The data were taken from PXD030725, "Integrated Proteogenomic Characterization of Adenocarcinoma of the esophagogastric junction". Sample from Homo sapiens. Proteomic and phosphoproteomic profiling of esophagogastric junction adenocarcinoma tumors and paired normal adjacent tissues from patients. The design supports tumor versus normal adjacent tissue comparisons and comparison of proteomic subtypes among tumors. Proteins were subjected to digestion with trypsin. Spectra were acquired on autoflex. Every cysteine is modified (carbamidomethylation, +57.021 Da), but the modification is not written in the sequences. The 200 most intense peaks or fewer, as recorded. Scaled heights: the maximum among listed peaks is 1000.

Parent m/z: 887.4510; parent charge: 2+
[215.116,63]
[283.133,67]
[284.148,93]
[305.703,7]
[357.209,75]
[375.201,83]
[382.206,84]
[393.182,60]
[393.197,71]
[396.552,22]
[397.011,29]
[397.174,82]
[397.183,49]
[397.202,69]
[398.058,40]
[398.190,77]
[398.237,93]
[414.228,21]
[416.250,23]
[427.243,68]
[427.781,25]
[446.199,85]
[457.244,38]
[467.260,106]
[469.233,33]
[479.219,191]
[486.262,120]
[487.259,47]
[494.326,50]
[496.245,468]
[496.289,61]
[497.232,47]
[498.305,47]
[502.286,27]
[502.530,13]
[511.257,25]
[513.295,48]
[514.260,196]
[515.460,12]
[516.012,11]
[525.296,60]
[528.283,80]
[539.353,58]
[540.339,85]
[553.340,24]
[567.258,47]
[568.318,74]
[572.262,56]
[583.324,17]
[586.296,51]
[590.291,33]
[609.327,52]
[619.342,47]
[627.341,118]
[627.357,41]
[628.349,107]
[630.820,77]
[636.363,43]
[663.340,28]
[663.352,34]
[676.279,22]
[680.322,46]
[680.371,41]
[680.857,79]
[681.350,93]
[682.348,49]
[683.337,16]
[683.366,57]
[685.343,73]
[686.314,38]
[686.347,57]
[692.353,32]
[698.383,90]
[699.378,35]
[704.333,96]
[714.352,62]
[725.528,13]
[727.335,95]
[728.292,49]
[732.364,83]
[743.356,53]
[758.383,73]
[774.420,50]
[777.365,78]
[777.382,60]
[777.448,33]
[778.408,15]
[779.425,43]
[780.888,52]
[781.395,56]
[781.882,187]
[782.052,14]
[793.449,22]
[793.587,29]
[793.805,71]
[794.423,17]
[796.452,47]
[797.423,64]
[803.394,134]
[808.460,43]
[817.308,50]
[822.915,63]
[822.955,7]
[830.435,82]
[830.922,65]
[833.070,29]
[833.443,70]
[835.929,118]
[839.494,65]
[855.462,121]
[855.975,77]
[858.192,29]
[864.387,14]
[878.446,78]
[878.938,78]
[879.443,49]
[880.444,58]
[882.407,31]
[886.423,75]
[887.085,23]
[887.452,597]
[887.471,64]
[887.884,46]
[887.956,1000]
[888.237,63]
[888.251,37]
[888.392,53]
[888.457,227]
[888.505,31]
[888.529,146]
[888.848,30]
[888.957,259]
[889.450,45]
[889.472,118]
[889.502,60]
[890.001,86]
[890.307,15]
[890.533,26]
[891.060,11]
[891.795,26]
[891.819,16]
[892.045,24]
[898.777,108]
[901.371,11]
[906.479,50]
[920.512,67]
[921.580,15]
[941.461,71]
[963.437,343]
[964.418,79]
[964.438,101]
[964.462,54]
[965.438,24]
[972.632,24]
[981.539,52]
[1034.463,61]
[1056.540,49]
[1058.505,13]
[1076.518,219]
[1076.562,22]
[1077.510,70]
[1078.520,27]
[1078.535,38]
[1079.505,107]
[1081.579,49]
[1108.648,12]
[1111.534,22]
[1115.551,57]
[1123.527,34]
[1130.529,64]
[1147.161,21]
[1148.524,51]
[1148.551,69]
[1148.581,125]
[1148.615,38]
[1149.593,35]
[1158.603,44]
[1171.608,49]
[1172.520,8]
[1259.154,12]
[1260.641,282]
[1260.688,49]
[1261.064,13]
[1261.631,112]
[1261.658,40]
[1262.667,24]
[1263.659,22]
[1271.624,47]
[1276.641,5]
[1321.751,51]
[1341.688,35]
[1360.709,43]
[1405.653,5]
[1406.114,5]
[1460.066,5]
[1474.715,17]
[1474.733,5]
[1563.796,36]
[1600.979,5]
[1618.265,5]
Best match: NVNSVIAICVDGTFHK [0.99]
PTMs: only the fixed ones; Chemical formula: C77H124N22O24S; Intensity explained: 35%; Bonds covered: 8 of 15; Taxon: Homo sapiens; Precursor neutral mass: 1772.887 Da
Ion assignments:
- 887.956: p++ iso1
- 887.452: p++
- 496.245: b5-H2O+
- 963.437: y8+
- 1260.641: y11+
- 1076.518: y9+
- 514.260: b5+
- 803.394: y7+
- 486.262: a5+
- 627.341: b6+
- 964.438: y8+ iso1
- 704.333: y6+
- 681.350: b7-NH3+
- 698.383: b7+
- 830.435: y15++
- 878.446: p-H2O++
- 878.938: p-NH3++
- 630.820: y11++
- 1130.529: y10-NH3+
- 781.395: y14++ iso1
- 609.327: b6-H2O+
- 780.888: y14++
- 397.183: b4-H2O+
- 682.348: b7-NH3+ iso1
- 879.443: p-NH3++ iso1
- 497.232: b5-NH3+
- 680.371: b7-H2O+
- 686.314: y6-H2O+
- 1341.688: y12-H2O+
- 965.438: y8+ iso2
- 793.449: b8-H2O+
- 794.423: b8-NH3+
- 1058.505: y9-H2O+